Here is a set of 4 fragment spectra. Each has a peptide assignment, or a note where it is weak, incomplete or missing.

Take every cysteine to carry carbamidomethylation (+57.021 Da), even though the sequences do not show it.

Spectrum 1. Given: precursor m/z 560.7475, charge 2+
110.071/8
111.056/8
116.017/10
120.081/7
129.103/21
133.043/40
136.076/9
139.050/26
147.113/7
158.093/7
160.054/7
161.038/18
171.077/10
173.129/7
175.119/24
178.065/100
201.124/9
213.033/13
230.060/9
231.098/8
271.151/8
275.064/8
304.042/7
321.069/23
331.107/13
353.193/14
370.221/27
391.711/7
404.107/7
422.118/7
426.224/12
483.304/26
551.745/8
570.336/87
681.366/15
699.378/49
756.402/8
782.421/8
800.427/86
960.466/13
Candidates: unassigned

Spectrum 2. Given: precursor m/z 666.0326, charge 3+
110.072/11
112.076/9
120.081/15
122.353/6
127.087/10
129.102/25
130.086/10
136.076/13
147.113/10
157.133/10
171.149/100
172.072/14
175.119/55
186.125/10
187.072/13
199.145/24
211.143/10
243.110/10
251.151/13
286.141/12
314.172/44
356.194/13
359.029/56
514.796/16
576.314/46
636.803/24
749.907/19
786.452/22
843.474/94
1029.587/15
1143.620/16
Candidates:
1. VVDALGNAIDGKGPIGSK(+27.99)TR, probability 35%
2. other, probability 65%
Identified fragments: y1 +R 175.119, y5 576.314, y7 +PI 786.452, y8 +G 843.474, y10^2+ +GK 514.796, y11 +D 1143.620, y15^2+ 749.907, b2 +VV 199.145, b3 +D 314.172, a2 171.149, int(GN) 172.072, int(GK) 186.125, int(DA) 187.072, int(PI) 211.143, int(GNA) 243.110, int(VDA) 286.141, int(ALGN) 356.194

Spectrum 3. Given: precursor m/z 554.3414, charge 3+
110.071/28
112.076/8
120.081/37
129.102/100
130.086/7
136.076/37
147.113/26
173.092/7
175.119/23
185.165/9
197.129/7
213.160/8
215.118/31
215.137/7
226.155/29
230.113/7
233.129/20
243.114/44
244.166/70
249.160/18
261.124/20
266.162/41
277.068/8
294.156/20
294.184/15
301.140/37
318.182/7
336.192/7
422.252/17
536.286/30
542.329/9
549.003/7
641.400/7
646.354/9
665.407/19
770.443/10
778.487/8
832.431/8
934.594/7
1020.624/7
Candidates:
1. KQTALVELLK(+27.99)HKPK, probability 50%
2. KQTALVELLKHK(+27.99)PK, probability 35%
Species: Bos taurus
Identified fragments, assuming the first: y1 +K 147.113, y2 +P 244.166, y5 +K(+27.99)HK 665.407, y6 +L 778.487, y8 +EL 1020.624, b5 542.329, b6 +V 641.400, b7 +E 770.443, y1-H2O 129.102, y1-NH3 130.086, y2-H2O 226.155, int(K(+27.99)HK) 422.252, Imm-H 110.071

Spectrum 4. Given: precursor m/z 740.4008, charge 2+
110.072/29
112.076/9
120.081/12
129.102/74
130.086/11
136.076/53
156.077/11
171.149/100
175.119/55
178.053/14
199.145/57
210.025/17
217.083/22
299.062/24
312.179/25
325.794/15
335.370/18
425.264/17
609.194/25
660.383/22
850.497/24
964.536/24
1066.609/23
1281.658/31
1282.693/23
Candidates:
1. VVSETND(-18.01)TKVLRH, probability 75%
2. VVSETNDT(-18.01)KVLRH, probability 10%
3. other, probability 15%
Species: Homo sapiens
Identified fragments, assuming the first: y1 +H 156.077, y2 +R 312.179, y3 +L 425.264, y7 850.497, y8 +N 964.536, y11 +SET 1281.658, b2 +VV 199.145, a2 171.149, int(SE) 217.083, Imm-H 110.072

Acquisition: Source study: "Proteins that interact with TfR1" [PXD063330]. Sampled organism(s): Homo sapiens. Conditions of this sample: material: cell lysate immunoprecipitate; genotype: stable Flag-TfR1 expression; treatment: anti-Flag pull-down (bait Flag-TfR1); extract: anti-Flag immunoprecipitation, gel-excised tryptic digest. Protease: trypsin. The instrument was Q Exactive, and the fragmentation method was HCD.